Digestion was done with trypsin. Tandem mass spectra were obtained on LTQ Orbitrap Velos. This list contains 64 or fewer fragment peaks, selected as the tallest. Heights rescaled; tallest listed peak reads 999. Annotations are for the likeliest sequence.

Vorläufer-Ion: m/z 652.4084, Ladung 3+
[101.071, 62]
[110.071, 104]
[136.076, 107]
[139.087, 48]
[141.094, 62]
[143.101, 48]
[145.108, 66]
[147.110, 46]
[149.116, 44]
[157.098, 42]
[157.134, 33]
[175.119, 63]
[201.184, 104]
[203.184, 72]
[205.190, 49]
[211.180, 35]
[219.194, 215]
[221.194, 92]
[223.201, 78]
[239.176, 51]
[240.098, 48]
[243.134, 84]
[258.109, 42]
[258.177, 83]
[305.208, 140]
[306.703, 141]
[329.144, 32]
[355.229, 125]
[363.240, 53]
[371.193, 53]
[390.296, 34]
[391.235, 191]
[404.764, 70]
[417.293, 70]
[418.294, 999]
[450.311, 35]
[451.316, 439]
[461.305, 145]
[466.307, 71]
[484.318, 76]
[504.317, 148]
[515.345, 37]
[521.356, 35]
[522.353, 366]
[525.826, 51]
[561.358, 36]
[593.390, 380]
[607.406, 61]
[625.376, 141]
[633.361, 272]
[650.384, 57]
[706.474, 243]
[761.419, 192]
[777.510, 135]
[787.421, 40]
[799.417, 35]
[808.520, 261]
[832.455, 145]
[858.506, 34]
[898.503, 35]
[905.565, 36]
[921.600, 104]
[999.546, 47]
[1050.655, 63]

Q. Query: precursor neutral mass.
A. Evaluating 3 × (m/z − 1.00728) gives 1954.203 Da.

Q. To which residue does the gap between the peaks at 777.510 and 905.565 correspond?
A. For a gap of 128.055, the match is glutamine (Q), with residue mass 128.059.

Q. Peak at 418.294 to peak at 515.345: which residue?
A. gap=97.051; residue=proline (P); residue mass=97.053

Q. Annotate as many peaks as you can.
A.
451.316 → y1 +K(+304.21)
522.353 → y2 +A
593.390 → y3 +A
706.474 → y4 +L
777.510 → y5 +A
905.565 → y6 +Q
418.294 → b1 +(+304.21)-I
515.345 → b2 +P
808.520 → b5 +PPV
921.600 → b6 +L
1050.655 → b7 +E
390.296 → a1
240.098 → internal EQ-H2O
243.134 → internal LE
258.109 → internal EQ
329.144 → internal EQA
371.193 → internal LEQ
391.235 → internal PPPV
504.317 → internal PPPVL
633.361 → internal PPPVLE
101.071 → imm Q

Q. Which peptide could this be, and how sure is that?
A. (+304.21)-IPPPVLEQALAAK(+304.21)
Probability correct: 0.99
Competing matches: none

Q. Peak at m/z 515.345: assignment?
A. m/z 515.345 is assigned as b2, that is, the first 2 residues (IP), charge 1+.

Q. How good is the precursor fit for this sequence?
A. Error -2.2 ppm vs. calculated m/z 652.4098.

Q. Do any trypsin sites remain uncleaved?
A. Zero.